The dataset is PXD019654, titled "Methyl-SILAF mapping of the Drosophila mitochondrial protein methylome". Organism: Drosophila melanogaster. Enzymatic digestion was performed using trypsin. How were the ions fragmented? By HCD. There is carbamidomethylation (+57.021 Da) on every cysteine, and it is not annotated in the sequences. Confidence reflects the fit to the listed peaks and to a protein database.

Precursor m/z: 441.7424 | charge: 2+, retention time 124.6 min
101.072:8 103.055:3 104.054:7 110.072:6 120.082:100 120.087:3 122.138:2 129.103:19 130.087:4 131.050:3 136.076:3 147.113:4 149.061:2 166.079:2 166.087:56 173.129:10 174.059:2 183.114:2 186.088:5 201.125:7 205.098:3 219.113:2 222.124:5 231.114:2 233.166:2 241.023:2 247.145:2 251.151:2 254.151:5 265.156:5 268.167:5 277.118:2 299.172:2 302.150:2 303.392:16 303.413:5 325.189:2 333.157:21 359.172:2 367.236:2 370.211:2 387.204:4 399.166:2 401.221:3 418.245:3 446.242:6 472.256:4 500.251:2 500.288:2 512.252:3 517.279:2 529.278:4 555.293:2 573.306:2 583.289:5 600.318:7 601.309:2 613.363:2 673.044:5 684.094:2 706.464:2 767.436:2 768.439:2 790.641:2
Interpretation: FGQLATVF (99%)
Mods: none
Monoisotopic mass: 881.4647 Da
Precursor mass error: +6.3 ppm
Organism: Drosophila melanogaster
Termini: one end was not made by the enzyme
Annotated peaks: 101.072 immonium Q, 120.082 immonium F, 166.087 y1, 173.129 TV-CO internal, 183.114 TV-H2O internal, 186.088 GQ internal, 201.125 TV internal, 205.098 b2, 247.145 y2-H2O, 265.156 y2, 299.172 GQL internal, 333.157 b3, 370.211 GQLA internal, 418.245 a4, 446.242 b4, 500.251 b5-NH3, 517.279 b5, 600.318 b6-H2O